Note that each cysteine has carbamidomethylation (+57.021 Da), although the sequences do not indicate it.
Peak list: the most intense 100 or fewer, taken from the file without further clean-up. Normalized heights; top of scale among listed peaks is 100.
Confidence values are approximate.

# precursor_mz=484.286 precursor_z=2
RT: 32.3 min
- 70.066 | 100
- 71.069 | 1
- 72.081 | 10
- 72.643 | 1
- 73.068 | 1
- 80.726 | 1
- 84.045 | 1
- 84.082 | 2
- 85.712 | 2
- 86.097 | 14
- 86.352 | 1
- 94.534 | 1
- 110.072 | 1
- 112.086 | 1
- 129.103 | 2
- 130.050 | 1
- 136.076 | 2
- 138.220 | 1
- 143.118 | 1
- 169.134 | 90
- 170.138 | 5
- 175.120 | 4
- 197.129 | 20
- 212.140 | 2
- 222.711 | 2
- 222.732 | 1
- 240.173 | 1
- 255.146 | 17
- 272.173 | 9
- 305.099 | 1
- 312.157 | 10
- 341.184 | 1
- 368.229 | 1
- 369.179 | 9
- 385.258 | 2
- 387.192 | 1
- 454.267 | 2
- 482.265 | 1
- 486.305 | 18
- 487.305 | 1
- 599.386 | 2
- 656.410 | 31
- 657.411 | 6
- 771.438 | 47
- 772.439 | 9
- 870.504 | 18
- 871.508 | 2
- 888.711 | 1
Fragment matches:
70.07 immonium P
169.13 a2
771.44 y7
656.41 y6
197.13 b2
870.50 y8
486.31 y4
255.15 y2-NH3
86.10 immonium L/I
312.16 b3
72.08 immonium V
772.44 y7 isotope
369.18 b4
272.17 y2
657.41 y6 isotope
170.14 a2 isotope
175.12 y1
454.27 a5
599.39 y5
871.51 y8 isotope
385.26 y3
482.27 b5
368.23 y3-NH3
487.31 y4 isotope
71.07 immonium P isotope
112.09 immonium R-NH3
341.18 a4
Matches:
  PVDGITLPR, near certain, 99%
Mods: none; Molecular formula: C43H74N12O13; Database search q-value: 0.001; Source protein: nitric oxide dioxygenase (SMACR_05696, A0A8S8ZP45); Position in protein: 176-184; Protein's organism: Sordaria macrospora; Measured neutral mass: 966.557 Da; Stretches of unproven order: none

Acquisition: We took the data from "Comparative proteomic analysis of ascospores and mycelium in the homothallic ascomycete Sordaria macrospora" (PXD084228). The sample comes from Sordaria macrospora. The study compares the proteomes of wild-type Sordaria macrospora sexual spores (ascospores) and vegetative mycelium to understand spore stress resistance. Three biological replicates per stage were analysed by label-free quantitative LC-MS after gel fractionation of each sample. Sample details: genotype: wild type; medium: SWG medium. Proteolysis: trypsin. Instrument used: Q Exactive HF. Fragmentation used: HCD.